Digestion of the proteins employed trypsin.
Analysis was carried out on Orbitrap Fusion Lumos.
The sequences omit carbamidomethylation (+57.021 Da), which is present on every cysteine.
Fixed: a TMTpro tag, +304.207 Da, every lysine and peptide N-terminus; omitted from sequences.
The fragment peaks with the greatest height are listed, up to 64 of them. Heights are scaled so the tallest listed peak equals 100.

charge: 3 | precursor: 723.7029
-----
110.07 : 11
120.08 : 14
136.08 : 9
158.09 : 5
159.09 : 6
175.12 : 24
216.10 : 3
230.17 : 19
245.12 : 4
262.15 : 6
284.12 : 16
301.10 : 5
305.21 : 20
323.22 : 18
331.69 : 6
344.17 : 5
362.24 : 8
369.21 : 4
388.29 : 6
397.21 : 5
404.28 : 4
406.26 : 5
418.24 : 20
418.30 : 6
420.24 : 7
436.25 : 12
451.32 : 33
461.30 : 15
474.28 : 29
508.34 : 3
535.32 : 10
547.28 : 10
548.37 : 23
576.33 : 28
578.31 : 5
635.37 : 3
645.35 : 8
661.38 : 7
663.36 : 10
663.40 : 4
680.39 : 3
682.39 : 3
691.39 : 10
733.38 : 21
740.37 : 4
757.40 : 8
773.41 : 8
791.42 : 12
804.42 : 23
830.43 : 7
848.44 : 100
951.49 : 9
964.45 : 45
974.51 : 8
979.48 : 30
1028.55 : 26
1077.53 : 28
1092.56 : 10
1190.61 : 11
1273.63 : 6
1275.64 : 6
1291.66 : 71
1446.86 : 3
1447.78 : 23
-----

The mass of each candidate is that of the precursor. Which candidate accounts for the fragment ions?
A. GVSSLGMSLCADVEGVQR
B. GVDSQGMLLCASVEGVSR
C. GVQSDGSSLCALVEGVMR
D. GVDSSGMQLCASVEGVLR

The answer is GVDSQGMLLCASVEGVSR, option B.

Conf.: secure, 99%
Assignments: 158.09 y1-NH3; 175.12 y1; 216.10 int. SQ; 245.12 y2-NH3; 262.15 y2; 305.21 whole tag; 362.24 b1; 418.24 y4; 461.30 b2; 547.28 y5; 576.33 b3; 635.37 a4; 645.35 b4-H2O; 663.36 b4; 733.38 y7; 773.41 b5-H2O; 791.42 b5; 804.42 y8; 830.43 b6-H2O; 848.44 b6; 951.49 a7; 964.45 y9; 979.48 b7; 1077.53 y10; 1092.56 b8; 1190.61 y11
Apparently also in the isolation window: DTGIPADIWR, charge 2, m/z 724.40; its peaks: 474.28 y3; 578.31 b3; 691.39 b4; 757.40 y6; 974.51 b7; 1028.55 y9